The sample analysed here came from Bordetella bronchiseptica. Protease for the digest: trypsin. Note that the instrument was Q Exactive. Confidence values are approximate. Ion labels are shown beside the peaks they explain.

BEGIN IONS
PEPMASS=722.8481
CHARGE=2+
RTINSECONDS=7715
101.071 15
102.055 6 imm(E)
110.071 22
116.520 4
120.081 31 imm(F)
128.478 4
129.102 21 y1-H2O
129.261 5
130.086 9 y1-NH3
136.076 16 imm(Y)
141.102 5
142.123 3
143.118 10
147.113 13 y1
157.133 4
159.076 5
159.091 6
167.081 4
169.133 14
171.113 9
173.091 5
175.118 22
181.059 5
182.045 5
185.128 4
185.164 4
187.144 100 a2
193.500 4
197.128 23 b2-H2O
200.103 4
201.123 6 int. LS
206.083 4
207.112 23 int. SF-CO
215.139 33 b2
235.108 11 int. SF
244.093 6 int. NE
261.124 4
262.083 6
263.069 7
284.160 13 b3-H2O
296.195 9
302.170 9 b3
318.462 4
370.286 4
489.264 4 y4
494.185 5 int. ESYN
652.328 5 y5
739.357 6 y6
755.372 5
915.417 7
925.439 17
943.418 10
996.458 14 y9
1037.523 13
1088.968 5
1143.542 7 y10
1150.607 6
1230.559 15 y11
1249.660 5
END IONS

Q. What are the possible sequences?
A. TLSFAGESYNEVK
Chance of being right: 0.99
Other contenders: none